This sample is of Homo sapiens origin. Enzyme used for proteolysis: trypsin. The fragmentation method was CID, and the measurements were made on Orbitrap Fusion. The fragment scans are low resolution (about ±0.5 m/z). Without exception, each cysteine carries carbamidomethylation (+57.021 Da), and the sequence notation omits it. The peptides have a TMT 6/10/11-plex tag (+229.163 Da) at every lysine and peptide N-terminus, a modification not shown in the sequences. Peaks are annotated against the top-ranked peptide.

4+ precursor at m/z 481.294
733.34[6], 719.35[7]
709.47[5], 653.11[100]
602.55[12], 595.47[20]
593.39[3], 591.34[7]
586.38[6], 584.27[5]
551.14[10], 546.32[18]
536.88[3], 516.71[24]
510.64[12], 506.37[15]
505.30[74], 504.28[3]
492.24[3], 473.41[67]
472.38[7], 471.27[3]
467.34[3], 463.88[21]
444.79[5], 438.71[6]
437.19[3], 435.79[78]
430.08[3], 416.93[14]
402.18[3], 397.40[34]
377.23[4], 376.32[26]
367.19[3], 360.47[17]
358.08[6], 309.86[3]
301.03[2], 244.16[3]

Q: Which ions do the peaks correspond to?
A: 376.32 [y1 +K]; 505.30 [y2 +E]; 733.34 [y4 +DL]; 367.19 [y4++]; 546.32 [y5++ +K]; 602.55 [y6++ +L]; 492.24 [b2 +FD]; 591.34 [b3 +V]; 719.35 [b4 +Q]; 416.93 [b5++ +L]; 595.47 [b6++ +K]; 653.11 [b7++ +D]; 709.47 [b8++ +L]; 506.37 [y2 13C]

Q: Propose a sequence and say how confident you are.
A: FDVQLKDLEK
ID confidence: 98%

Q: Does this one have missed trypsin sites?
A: Yes: after K6 (1 in all).

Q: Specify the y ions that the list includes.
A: y1, y2, y4, y5 and y6.

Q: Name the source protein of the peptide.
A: Small ribosomal subunit protein uS8 (RPS15A, P62244), residues 79 to 88.